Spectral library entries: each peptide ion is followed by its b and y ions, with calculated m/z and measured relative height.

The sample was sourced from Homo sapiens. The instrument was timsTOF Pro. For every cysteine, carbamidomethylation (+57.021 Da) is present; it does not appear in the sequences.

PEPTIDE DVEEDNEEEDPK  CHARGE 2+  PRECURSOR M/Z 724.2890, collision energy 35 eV
    244.166 (rel. 819) "y2"
    344.145 (rel. 879) "b3"
    359.193 (rel. 579) "y3"
    473.188 (rel. 999) "b4"
    488.235 (rel. 839) "y4"
    588.215 (rel. 669) "b5"
    617.278 (rel. 310) "y5"
    746.320 (rel. 689) "y6"
    831.300 (rel. 619) "b7"
    860.363 (rel. 709) "y7"
    975.390 (rel. 759) "y8"
    1089.385 (rel. 110) "b9"
    1104.433 (rel. 470) "y9"
    1204.412 (rel. 779) "b10"
    1233.475 (rel. 320) "y10"

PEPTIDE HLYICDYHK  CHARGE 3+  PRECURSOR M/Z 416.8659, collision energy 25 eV
    251.150 (rel. 999) "b2"
    284.172 (rel. 670) "y2"
    414.214 (rel. 965) "b3"
    447.235 (rel. 396) "y3"
    527.298 (rel. 463) "b4"
    556.266 (rel. 349) "y8^2+"
    562.262 (rel. 429) "y4"
    722.293 (rel. 241) "y5"
    802.355 (rel. 510) "b6"
    835.377 (rel. 422) "y6"

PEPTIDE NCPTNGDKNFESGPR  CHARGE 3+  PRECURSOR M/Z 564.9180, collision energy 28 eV
    275.081 (rel. 456) "b2"
    329.193 (rel. 308) "y3"
    416.225 (rel. 559) "y4"
    467.741 (rel. 392) "y8^2+"
    473.181 (rel. 344) "b4"
    525.254 (rel. 292) "y9^2+"
    545.268 (rel. 460) "y5"
    610.786 (rel. 288) "y11^2+"
    639.264 (rel. 216) "b11^2+"
    644.246 (rel. 168) "b6"
    661.310 (rel. 667) "y12^2+"
    692.336 (rel. 428) "y6"
    709.837 (rel. 999) "y13^2+"
    711.291 (rel. 539) "b13^2+"
    806.379 (rel. 507) "y7"
    887.368 (rel. 252) "b8"
    934.474 (rel. 320) "y8"
    1049.501 (rel. 120) "y9"
    1106.522 (rel. 328) "y10"
    1220.565 (rel. 88) "y11"

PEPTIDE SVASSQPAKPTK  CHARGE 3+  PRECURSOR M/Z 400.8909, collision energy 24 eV
    258.145 (rel. 691) "b3"
    345.213 (rel. 476) "y3"
    472.264 (rel. 523) "y9^2+"
    473.308 (rel. 654) "y4"
    507.783 (rel. 728) "y10^2+"
    641.398 (rel. 999) "y6"
    769.457 (rel. 784) "y7"
    856.452 (rel. 551) "b9"
    856.489 (rel. 971) "y8"

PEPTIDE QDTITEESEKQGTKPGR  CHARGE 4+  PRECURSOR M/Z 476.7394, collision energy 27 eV
    329.193 (rel. 599) "y3"
    345.140 (rel. 872) "b3"
    436.259 (rel. 917) "y8^2+"
    457.288 (rel. 736) "y4"
    458.225 (rel. 745) "b4"
    544.296 (rel. 881) "y10^2+"
    558.336 (rel. 509) "y5"
    559.272 (rel. 999) "b5"
    608.818 (rel. 872) "y11^2+"
    615.357 (rel. 300) "y6"
    673.339 (rel. 699) "y12^2+"
    723.863 (rel. 818) "y13^2+"
    743.416 (rel. 654) "y7"
    871.511 (rel. 490) "y8"

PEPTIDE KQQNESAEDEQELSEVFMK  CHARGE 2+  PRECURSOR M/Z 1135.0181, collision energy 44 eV
    425.222 (rel. 820) "y3"
    524.290 (rel. 862) "y4"
    628.305 (rel. 988) "b5"
    715.337 (rel. 558) "b6"
    853.449 (rel. 589) "y7"
    915.417 (rel. 358) "b8"
    1159.486 (rel. 221) "b10"
    1239.593 (rel. 484) "y10"
    1416.587 (rel. 999) "b12"
    1483.662 (rel. 368) "y12"

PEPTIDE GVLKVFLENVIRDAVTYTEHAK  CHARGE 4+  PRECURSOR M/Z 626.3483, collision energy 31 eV
    425.209 (rel. 999) "y7^2+"
    585.299 (rel. 725) "y5"
    644.413 (rel. 951) "b6"
    702.367 (rel. 939) "y12^2+"
    742.435 (rel. 678) "b13^2+"
    748.362 (rel. 678) "y6"
    808.923 (rel. 428) "y14^2+"
    849.410 (rel. 951) "y7"
    886.540 (rel. 107) "b8"

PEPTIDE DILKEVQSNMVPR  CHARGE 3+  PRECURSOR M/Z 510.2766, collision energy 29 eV
    229.118 (rel. 353) "b2"
    272.172 (rel. 631) "y2"
    349.708 (rel. 545) "b6^2+"
    371.240 (rel. 419) "y3"
    470.297 (rel. 282) "b4"
    502.281 (rel. 500) "y4"
    530.266 (rel. 151) "y9^2+"
    594.314 (rel. 999) "y10^2+"
    599.340 (rel. 439) "b5"
    616.324 (rel. 338) "y5"
    650.856 (rel. 247) "y11^2+"
    698.408 (rel. 338) "b6"
    703.356 (rel. 611) "y6"
    831.414 (rel. 217) "y7"
    930.483 (rel. 45) "y8"

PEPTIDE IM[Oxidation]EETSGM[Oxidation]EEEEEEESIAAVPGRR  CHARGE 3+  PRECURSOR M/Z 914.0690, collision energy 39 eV
    261.127 (rel. 999) "b2"
    390.169 (rel. 737) "b3"
    485.294 (rel. 647) "y4"
    519.212 (rel. 549) "b4"
    528.301 (rel. 753) "y10^2+"
    584.363 (rel. 426) "y5"
    620.260 (rel. 287) "b5"
    707.292 (rel. 467) "b6"
    721.865 (rel. 573) "y13^2+"
    786.387 (rel. 679) "y14^2+"
    839.521 (rel. 418) "y8"
    850.908 (rel. 532) "y15^2+"
    915.429 (rel. 418) "y16^2+"
    988.947 (rel. 418) "y17^2+"
    1017.458 (rel. 434) "y18^2+"
    1040.391 (rel. 500) "b9"
    1060.974 (rel. 450) "y19^2+"
    1111.498 (rel. 516) "y20^2+"
    1176.019 (rel. 655) "y21^2+"
    1240.540 (rel. 369) "y22^2+"

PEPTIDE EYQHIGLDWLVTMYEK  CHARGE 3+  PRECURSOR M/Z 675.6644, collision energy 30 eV
    276.155 (rel. 331) "y2"
    385.691 (rel. 79) "y6^2+"
    439.219 (rel. 385) "y3"
    535.273 (rel. 356) "y8^2+"
    558.231 (rel. 507) "b4"
    570.259 (rel. 316) "y4"
    571.767 (rel. 420) "b9^2+"
    628.309 (rel. 377) "b10^2+"
    671.307 (rel. 823) "y5"
    671.315 (rel. 356) "b5"
    728.336 (rel. 219) "b6"
    728.367 (rel. 176) "b12^2+"
    770.375 (rel. 593) "y6"
    841.420 (rel. 237) "b7"
    866.940 (rel. 381) "y14^2+"
    883.459 (rel. 999) "y7"
    956.447 (rel. 187) "b8"
    1069.539 (rel. 219) "y8"
    1142.526 (rel. 402) "b9"

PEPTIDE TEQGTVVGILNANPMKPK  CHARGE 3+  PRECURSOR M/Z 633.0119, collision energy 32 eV
    231.098 (rel. 871) "b2"
    300.681 (rel. 699) "y5^2+"
    372.261 (rel. 999) "y3"
    416.178 (rel. 413) "b4"
    503.301 (rel. 421) "y4"
    506.784 (rel. 751) "y9^2+"
    517.225 (rel. 736) "b5"
    591.837 (rel. 631) "y11^2+"
    600.354 (rel. 503) "y5"
    616.294 (rel. 736) "b6"
    641.371 (rel. 946) "y12^2+"
    690.905 (rel. 796) "y13^2+"
    714.397 (rel. 616) "y6"
    715.362 (rel. 691) "b7"
    741.429 (rel. 608) "y14^2+"
    769.940 (rel. 398) "y15^2+"
    772.384 (rel. 135) "b8"
    785.434 (rel. 338) "y7"
    833.969 (rel. 541) "y16^2+"
    885.468 (rel. 180) "b9"
    898.490 (rel. 879) "y17^2+"
    899.477 (rel. 233) "y8"
    1012.561 (rel. 353) "y9"
    1182.666 (rel. 458) "y11"
    1183.632 (rel. 579) "b12"
    1297.675 (rel. 323) "b13"